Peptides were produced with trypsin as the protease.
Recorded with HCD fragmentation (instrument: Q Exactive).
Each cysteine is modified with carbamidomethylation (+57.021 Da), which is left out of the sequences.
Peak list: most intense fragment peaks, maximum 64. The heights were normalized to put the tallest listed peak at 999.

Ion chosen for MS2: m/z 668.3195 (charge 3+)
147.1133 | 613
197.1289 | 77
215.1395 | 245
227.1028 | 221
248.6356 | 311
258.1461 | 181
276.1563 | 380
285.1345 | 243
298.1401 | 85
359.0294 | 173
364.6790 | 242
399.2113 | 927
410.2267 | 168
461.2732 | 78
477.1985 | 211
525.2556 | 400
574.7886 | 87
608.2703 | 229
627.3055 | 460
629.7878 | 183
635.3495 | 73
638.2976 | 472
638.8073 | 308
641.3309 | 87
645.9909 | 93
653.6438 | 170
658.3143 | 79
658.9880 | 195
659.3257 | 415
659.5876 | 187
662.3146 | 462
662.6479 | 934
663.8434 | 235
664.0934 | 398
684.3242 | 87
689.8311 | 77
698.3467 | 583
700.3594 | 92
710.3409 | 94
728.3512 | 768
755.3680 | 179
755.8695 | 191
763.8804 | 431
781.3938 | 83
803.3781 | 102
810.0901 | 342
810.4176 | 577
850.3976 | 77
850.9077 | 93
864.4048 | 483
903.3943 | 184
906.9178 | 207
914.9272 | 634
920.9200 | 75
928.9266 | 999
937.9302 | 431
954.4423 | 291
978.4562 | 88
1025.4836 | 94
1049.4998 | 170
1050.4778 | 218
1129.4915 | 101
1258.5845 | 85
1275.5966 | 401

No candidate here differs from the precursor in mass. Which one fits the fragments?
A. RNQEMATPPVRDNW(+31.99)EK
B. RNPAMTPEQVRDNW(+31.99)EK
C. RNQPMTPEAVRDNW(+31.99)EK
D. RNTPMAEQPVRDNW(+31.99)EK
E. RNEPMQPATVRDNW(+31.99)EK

C, sequence RNQPMTPEAVRDNW(+31.99)EK. The counts of b and y ions that match are 10 for A, 9 for B, 19 for C, 9 for D and 9 for E.

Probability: 0.90
Ion assignments: 147.11 = y1, 227.10 = PE internal, 248.64 = b4++, 258.15 = y2-H2O, 276.16 = y2, 298.14 = PEA internal, 364.68 = b6++, 399.21 = b3, 477.20 = y3-NH3, 525.26 = y8++, 608.27 = y4, 627.31 = b5, 629.79 = y10-NH3++, 638.30 = y10++, 662.31 = precursor-H2O+++, 662.65 = precursor-NH3+++, 689.83 = b12-NH3++, 698.35 = b12++, 700.36 = a6, 710.34 = b6-H2O, 728.35 = b6, 755.37 = b13++, 755.87 = b13++ isotope, 864.40 = b14++, 914.93 = y15-H2O++, 928.93 = b15++, 954.44 = b8, 978.46 = y7, 1025.48 = b9, 1049.50 = y8, 1258.58 = y10-NH3, 1275.60 = y10